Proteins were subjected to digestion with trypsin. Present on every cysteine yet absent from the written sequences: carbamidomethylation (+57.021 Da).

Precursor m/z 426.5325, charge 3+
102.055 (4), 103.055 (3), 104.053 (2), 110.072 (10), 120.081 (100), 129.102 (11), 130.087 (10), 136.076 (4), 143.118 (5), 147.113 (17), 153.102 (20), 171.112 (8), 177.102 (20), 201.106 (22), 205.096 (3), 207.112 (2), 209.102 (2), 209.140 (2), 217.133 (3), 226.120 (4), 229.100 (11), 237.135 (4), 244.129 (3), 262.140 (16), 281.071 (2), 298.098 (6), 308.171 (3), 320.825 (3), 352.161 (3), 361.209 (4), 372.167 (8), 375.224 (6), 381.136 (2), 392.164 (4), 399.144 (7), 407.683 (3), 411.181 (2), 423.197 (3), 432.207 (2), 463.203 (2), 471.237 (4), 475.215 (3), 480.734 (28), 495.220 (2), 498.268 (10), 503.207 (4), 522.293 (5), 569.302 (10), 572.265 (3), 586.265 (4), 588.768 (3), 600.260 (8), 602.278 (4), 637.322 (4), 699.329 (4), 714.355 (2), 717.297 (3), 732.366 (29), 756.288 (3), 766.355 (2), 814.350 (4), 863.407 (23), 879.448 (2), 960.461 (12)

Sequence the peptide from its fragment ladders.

Precursor (3+) at m/z 426.5325: neutral mass 1276.576 Da.

Here is the y series, read from the C-terminus and starting from water plus a proton (19.018):
y1 147.113: +128.095 = K
y2 262.140: +115.027 = D
y3 375.224: +113.084 = L/I
y4 522.293: +147.069 = F
y5 637.322: +115.029 = D
y6 766.355: +129.033 = E
y7 879.448: +113.093 = L/I
Step from the final y ion to the whole peptide (MH+): 398.13 = an unresolved gap

In the b series, reading runs from the N-terminus and begins at a proton (1.007):
b? 399.144: +398.137 = an unresolved gap
b? 756.288: +357.144 = an unresolved gap

Reading, N- to C-terminus: <398.137>LEDFLDK (unresolved stretches are given as masses). Any L could be I.

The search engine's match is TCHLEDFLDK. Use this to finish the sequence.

TC(cam)H accounts for the 398.137 gap (calc. 398.137).
Peptide mass: 1276.576 Da (calculated).

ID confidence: 99%
Peak labels:
| m/z | ion |
|---|---|
| 147.113 | y1+ |
| 262.140 | y2+ |
| 375.224 | y3+ |
| 522.293 | y4+ |
| 637.322 | y5+ |
| 766.355 | y6+ |
| 879.448 | y7+ |
| 588.768 | y9++ |
| 399.144 | b3+ |
| 756.288 | b6+ |
| 129.102 | y1-H2O+ |
| 130.087 | y1-NH3+ |
| 244.129 | y2-H2O+ |
| 381.136 | b3-H2O+ |
| 411.181 | int CHL |
| 495.220 | int HLED |
| 102.055 | E immonium |
| 110.072 | H immonium |
| 120.081 | F immonium |
Further peaks fit a co-eluting peptide: LGFPMYAHVDK (3+), giving b2+ 171.112, y3+ 361.209, y4+ 498.268, y5+ 569.302, y6+ 732.366, y7+ 863.407, y8+ 960.461